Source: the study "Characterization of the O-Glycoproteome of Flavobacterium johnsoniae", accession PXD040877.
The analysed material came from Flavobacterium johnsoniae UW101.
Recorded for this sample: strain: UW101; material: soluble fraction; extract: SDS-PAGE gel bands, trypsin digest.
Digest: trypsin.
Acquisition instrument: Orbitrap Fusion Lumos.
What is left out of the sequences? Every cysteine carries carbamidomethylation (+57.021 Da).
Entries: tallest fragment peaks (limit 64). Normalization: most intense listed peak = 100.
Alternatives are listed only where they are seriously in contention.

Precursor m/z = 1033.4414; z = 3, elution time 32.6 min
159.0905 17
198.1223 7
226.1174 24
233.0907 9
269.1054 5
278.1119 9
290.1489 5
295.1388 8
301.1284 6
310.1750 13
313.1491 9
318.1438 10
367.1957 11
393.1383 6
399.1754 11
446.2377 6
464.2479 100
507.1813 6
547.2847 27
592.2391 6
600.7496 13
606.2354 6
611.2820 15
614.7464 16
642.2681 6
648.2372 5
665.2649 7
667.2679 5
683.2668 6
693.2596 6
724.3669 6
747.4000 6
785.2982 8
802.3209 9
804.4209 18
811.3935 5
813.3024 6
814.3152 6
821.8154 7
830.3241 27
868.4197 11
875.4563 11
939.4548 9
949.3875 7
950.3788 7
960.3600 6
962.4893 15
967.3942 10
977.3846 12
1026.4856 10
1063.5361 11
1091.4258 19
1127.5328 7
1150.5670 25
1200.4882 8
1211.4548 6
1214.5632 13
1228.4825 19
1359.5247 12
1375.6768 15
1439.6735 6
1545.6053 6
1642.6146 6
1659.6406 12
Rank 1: YNDNWHFNHMWNPQSTSAGSIM[+15.9949]PGYK
Posterior probability: 99%
Calculated monoisotopic mass: 3097.3236 Da; Precursor error: -6.8 ppm; Bonds covered: 22 of 25; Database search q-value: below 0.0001; Protein: cytochrome-c oxidase (Fjoh_2537, A5FGW0); Taxon: Flavobacterium johnsoniae; Measured neutral mass: 3097.302 Da; Order not shown by the fragments: Y1-N2, P13-Q14, Y25-K26
Ion assignments:
159.0905 immonium W
198.1223 internal PQ-28
226.1174 internal PQ
269.1054 internal HM
278.1119 b2
295.1388 internal PQS-18
301.1284 internal NW
310.1750 y2
313.1491 internal PQS
318.1438 internal PGY
367.1957 y3
393.1383 b3
399.1754 internal HFN
446.2377 y4-18
464.2479 y4
507.1813 b4
547.2847 y5-64
606.2354 b9-17^2
611.2820 y5
614.7464 b9^2
665.2649 a5
693.2596 b5
724.3669 y6
747.4000 y7-64
802.3209 a6
804.4209 y8-64
811.3935 y7
821.8154 b12-17^2
830.3241 b6
868.4197 y8
875.4563 y9-64
939.4548 y9
949.3875 a7
960.3600 b7-17
962.4893 y10-64
977.3846 b7
1026.4856 y10
1063.5361 y11-64
1091.4258 b8
1127.5328 y11
1150.5670 y12-64
1200.4882 a9
1211.4548 b9-17
1214.5632 y12
1228.4825 b9
1359.5247 b10
1375.6768 y14-64
1439.6735 y14
1545.6053 b11
1642.6146 b12-17
1659.6406 b12